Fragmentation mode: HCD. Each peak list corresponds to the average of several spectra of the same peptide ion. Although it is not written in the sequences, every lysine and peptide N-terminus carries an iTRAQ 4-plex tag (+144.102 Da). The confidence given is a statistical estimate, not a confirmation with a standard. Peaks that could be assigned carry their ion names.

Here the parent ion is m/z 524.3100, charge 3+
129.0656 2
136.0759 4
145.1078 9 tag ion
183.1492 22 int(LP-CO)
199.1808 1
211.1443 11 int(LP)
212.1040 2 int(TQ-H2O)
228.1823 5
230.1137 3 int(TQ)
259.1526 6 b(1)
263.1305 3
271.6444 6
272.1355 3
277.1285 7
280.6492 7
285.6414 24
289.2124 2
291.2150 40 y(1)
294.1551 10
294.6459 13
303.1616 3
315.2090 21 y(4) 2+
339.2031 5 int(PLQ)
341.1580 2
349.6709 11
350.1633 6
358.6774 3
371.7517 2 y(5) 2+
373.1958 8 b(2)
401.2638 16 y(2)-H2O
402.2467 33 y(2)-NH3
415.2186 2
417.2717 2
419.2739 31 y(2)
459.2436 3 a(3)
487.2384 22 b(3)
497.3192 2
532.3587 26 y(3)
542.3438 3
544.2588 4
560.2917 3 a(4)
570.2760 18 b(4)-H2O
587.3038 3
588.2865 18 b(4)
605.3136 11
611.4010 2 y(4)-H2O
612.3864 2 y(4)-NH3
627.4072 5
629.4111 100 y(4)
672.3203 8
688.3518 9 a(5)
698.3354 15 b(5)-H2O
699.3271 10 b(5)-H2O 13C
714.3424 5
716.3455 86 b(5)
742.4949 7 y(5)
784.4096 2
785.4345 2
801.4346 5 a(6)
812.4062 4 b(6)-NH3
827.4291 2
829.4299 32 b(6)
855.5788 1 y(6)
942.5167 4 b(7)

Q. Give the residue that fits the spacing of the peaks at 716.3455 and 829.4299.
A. Difference 113.0844, in line with leucine or isoleucine (L/I) (residue mass 113.0841).

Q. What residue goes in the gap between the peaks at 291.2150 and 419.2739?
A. It works out to 128.0589, which fits glutamine (Q) (residue mass 128.0586).

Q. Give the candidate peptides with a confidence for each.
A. NNNTQILPLQK, 99%